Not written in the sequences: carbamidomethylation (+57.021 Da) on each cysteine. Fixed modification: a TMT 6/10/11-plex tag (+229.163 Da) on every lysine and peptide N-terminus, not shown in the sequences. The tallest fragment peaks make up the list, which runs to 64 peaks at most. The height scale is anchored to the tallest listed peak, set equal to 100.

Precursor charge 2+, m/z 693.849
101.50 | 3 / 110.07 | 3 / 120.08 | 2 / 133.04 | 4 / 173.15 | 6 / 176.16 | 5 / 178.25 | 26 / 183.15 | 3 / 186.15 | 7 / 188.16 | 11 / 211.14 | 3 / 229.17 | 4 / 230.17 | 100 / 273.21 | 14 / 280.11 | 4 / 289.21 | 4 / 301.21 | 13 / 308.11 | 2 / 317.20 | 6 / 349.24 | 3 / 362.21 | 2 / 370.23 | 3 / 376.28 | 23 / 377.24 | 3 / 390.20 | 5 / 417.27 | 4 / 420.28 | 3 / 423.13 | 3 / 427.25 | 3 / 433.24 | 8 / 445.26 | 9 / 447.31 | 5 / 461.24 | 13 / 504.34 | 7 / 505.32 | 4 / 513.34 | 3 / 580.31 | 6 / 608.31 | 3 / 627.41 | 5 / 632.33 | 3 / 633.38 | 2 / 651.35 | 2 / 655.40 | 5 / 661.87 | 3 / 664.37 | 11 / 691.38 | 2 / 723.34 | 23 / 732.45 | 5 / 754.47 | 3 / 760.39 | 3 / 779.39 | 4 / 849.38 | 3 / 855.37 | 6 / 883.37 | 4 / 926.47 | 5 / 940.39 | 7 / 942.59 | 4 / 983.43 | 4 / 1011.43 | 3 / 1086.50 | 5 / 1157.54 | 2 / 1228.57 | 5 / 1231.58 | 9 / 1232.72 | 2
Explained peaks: {"imm. F": 120.08, "imm. C(cam)": 133.04, "cleaved tag": 230.17, "a1": 273.21, "b1": 301.21, "y1": 376.28, "y5++": 390.20, "int(CFD)": 423.13, "a2": 433.24, "y2": 447.31, "b2": 461.24, "y3": 504.34, "a3": 580.31, "b3": 608.31, "y4": 664.37, "b4": 723.34, "y5": 779.39, "a5": 855.37, "b5": 883.37, "y6": 926.47, "b6": 940.39, "a7": 983.43, "b7": 1011.43, "y7": 1086.50}
Possible sequences: {"ACFDCGAK": "high"}
Modifications: only the fixed ones
Formula: C53[13C]8H97N13[15N]2O17S2
Theoretical neutral mass: 1385.6837 Da
Intensity explained: 61%
Cleavages seen: 7 of 7
Protein match: ADP-ribosylation factor GTPase-activating protein 2 (ARFGAP2, Q8N6H7)
Organism: Homo sapiens
Order taken from the database: none

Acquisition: The sample under study is from Homo sapiens. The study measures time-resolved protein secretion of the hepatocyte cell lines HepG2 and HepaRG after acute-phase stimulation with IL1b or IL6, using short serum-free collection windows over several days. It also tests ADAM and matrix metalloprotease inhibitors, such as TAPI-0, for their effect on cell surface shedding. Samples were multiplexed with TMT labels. Conditions of this sample: material: secretome (cell culture supernatant). Protein digestion was performed with trypsin. Instrument for these spectra: Q Exactive.